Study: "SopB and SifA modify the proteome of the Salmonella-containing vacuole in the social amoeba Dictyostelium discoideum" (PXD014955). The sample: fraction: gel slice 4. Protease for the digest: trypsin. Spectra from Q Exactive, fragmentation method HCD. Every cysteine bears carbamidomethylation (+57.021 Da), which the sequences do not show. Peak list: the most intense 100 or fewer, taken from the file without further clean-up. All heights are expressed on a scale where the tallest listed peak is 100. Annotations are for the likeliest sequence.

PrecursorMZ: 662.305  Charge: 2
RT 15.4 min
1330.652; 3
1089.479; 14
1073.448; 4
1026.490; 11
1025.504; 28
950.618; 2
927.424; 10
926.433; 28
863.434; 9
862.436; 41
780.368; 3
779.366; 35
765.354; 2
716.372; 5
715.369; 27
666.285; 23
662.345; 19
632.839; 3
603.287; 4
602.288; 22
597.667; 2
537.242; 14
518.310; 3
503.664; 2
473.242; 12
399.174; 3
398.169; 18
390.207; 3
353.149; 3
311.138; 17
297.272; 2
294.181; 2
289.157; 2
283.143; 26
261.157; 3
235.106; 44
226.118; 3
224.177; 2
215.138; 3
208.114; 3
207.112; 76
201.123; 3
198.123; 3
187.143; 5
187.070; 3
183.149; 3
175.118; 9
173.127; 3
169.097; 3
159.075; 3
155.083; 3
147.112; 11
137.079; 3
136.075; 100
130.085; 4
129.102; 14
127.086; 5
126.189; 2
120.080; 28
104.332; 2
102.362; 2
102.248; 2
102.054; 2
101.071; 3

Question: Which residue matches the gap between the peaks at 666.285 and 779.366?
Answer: Delta = 113.081; match: leucine or isoleucine (L/I) (residue mass 113.084).

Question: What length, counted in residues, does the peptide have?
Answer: The peptide is 10 residues long.

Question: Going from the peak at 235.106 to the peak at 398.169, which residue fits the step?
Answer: The interval measures 163.063 and matches tyrosine (Y), residue mass 163.063.

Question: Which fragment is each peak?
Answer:
175.118	y1 +R
390.207	y3 +NT
537.242	y4 +M(ox)
666.285	y5 +E
779.366	y6 +L
926.433	y7 +F
235.106	b2 +SF
398.169	b3 +Y
473.242	y4-CH4SO
602.288	y5-CH4SO
715.369	y6-CH4SO
862.436	y7-CH4SO
1025.504	y8-CH4SO
207.112	a2
261.157	internal FL
283.143	internal FY-CO
311.138	internal FY
102.054	Imm-E
120.080	Imm-F
136.075	Imm-Y
137.079	Imm-Y iso1
208.114	a2 iso1
399.174	b3 iso1
603.287	y5-CH4SO iso1
716.372	y6-CH4SO iso1
780.368	y6 iso1
863.434	y7-CH4SO iso1

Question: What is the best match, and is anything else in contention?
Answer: SFYFLEM(ox)NTR, probability 0.99

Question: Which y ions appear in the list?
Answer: y1, y3, y4, y5, y6 and y7.